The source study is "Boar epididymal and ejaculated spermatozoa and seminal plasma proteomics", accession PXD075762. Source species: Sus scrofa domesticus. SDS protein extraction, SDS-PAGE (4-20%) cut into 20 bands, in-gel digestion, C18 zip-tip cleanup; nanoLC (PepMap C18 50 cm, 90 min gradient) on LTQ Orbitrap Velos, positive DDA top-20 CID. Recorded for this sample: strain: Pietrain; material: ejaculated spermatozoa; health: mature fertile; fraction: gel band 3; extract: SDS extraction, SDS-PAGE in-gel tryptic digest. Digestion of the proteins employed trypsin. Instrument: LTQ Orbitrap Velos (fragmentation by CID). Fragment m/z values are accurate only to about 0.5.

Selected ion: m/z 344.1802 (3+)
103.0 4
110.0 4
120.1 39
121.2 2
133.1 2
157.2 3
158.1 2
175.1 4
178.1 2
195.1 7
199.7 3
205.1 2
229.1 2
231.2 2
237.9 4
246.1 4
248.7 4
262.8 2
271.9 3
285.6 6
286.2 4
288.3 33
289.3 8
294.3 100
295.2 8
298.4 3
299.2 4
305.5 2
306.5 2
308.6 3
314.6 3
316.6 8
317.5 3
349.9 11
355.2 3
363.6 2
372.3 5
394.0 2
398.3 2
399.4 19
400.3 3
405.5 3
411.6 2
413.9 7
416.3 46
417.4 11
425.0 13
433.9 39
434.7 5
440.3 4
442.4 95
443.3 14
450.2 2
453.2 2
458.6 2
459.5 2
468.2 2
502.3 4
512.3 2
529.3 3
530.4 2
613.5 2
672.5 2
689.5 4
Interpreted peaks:
175.1 → y1
288.3 → y2
416.3 → y3
529.3 → y4
689.5 → y5
413.9 → y6^2
442.4 → y7^2
502.3 → b4
372.3 → b6^2
399.4 → y3-NH3
110.0 → imm(H)
120.1 → imm(F)
400.3 → y3-NH3 M+1
417.4 → y3 M+1
Assignment: FGHC(cam)IQLR (0.99)
Error: +0.9 ppm
Cleavages seen: 7 of 7
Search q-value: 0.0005
Source protein: Uncharacterized protein (A0A8D0I983)
Organism: Sus scrofa
Precursor neutral mass: 1029.519 Da
Order taken from the database: none